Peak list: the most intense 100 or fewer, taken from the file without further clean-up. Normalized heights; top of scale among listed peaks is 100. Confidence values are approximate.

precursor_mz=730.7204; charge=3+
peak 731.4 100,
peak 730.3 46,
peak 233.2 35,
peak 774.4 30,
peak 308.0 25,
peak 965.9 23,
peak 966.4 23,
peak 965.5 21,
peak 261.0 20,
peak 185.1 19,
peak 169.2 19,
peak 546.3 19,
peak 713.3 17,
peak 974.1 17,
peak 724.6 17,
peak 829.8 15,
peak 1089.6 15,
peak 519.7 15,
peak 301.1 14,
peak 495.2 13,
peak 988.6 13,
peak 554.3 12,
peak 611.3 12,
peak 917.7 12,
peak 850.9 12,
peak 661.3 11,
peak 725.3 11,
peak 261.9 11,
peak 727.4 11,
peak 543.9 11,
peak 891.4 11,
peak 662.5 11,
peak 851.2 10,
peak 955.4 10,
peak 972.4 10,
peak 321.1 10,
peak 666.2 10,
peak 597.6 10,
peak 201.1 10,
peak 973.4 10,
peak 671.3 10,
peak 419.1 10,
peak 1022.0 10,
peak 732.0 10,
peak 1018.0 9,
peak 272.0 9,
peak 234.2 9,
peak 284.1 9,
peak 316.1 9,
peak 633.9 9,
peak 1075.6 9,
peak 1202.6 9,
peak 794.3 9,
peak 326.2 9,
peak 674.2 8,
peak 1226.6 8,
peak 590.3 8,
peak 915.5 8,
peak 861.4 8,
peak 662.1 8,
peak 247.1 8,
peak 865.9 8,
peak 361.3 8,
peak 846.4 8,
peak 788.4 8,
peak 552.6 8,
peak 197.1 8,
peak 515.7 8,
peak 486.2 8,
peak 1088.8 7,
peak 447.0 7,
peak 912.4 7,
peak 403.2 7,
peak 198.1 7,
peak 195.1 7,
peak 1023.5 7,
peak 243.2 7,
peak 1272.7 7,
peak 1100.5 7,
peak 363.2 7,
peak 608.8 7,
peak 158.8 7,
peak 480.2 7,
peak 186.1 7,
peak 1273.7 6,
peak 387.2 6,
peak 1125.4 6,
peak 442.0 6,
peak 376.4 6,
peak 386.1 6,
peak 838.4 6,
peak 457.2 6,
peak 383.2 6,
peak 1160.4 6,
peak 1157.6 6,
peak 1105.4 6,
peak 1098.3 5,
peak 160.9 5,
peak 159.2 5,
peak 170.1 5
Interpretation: M[Oxidation]LTELEK[Carbamidomethyl]ALNSIIDVYHK (prob. 45%); alternatively M[Oxidation]LTELE[Carbamidomethyl]KALNSIIDVYHK (prob. 20%); alternatively M[Oxidation]LTE[Carbamidomethyl]LEKALNSIIDVYHK (prob. 10%); alternatively none of these (prob. 25%)
Ion assignments under the best match: 284.1: y2 | 447.0: y3 | 546.3: y4 | 661.3: y5 | 774.4: y6 | 1272.7: y11 | 794.3: y13++ | 850.9: y14++ | 965.9: y16++ | 1022.0: y17++ | 261.0: b2 | 495.2: b8++ | 608.8: b10++ | 972.4: b8-NH3 | 233.2: a2 | 724.6: precursor-H2O+++ | 1273.7: y11 M+1

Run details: The protease used was trypsin. The measurements were made on Orbitrap Fusion. Expect fragment mass errors of up to 0.5 m/z.